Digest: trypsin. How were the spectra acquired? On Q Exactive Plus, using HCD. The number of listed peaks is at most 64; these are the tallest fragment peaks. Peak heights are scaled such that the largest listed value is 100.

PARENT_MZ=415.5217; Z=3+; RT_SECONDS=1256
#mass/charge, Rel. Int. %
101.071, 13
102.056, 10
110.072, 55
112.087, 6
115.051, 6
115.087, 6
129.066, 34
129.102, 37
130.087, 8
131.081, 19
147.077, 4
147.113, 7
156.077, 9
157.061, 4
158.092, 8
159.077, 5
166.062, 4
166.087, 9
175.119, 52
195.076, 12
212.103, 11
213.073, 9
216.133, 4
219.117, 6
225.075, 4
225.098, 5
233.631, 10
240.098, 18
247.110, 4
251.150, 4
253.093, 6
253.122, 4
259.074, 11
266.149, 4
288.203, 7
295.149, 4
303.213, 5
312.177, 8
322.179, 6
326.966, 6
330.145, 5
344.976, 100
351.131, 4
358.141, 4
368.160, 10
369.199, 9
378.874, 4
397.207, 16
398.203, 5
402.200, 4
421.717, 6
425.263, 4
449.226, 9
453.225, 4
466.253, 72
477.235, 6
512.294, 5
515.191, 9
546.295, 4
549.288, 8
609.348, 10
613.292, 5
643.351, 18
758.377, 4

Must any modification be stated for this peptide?
Yes, it carries oxidation on M4 and oxidation on M6.

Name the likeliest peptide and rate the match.
EQQM[+15.9949]VM[+15.9949]PGHR
Probability correct: 0.99

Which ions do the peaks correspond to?
101.071,immonium Q
102.056,a(1)
110.072,immonium H
112.087,immonium R-NH3
158.092,y(1)-NH3
175.119,y(1)
233.631,y(4)++
240.098,b(2)-H2O
295.149,y(2)-NH3
312.177,y(2)
368.160,b(3)-H2O
369.199,y(3)
449.226,y(4)-NH3
466.253,y(4)
515.191,b(4)-H2O
549.288,y(5)-CH4SO
613.292,y(5)

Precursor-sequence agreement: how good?
Theory gives m/z 415.5219; the error is then -0.4 ppm.